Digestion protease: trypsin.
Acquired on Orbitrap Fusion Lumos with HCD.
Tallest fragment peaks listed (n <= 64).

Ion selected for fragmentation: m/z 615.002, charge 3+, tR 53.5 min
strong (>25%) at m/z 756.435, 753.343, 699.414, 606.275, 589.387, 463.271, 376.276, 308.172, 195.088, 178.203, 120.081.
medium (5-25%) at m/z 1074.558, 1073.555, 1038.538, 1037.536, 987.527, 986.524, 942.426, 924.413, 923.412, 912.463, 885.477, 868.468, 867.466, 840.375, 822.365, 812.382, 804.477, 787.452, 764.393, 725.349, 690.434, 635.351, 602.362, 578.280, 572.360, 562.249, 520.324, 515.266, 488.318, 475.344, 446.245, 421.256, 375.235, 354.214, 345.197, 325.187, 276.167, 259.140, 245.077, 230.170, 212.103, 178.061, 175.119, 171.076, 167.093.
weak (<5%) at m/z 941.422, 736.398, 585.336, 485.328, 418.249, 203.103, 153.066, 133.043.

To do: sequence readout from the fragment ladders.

The precursor has m/z 615.002 and charge 3+, which gives a neutral mass of 1841.984 Da.

y ions, from the C-terminus, starting at water plus a proton (19.018):
y1 376.276: +357.258 = K(+229.16)
y2 475.344: +99.068 = V
y3 589.387: +114.043 = N
y4 690.434: +101.047 = T
y5 804.477: +114.043 = N
MH+ - last y ion: 1038.51 = a stretch that the mass alone does not identify

b-ion series, N-terminus onward, starting at 1.007 (a proton):
b2 195.088: +194.081 = a gap that could be G + H
b3 308.172: +113.084 = L/I
b4 421.256: +113.084 = L/I
b5 520.324: +99.068 = V
b6 635.351: +115.027 = D
b7 764.393: +129.042 = E

Given the precursor mass, the b ion at 764.393 and the y ion at 804.477 break bonds that are 275.13 apart: a gap that could be F + Q

Together the steps give {194.081}LLVDE{275.13}NTNVK(tmt), with each open stretch written as its mass. L stands for leucine or isoleucine, which have the same mass.

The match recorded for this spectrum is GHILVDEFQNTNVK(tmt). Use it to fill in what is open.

194.081: GH, 194.080 by calculation
275.13: FQ, 275.127 by calculation
Whole peptide: calculated 1841.984 Da, measured 1841.984.

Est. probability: 99%
Peaks accounted for: {"120.081": "imm. F", "167.093": "a2", "195.088": "b2", "230.170": "tag ion", "308.172": "b3", "376.276": "y1", "421.256": "b4", "475.344": "y2", "520.324": "b5", "572.360": "y3-NH3", "589.387": "y3", "635.351": "b6", "690.434": "y4", "736.398": "a7", "764.393": "b7", "787.452": "y5-NH3", "804.477": "y5"}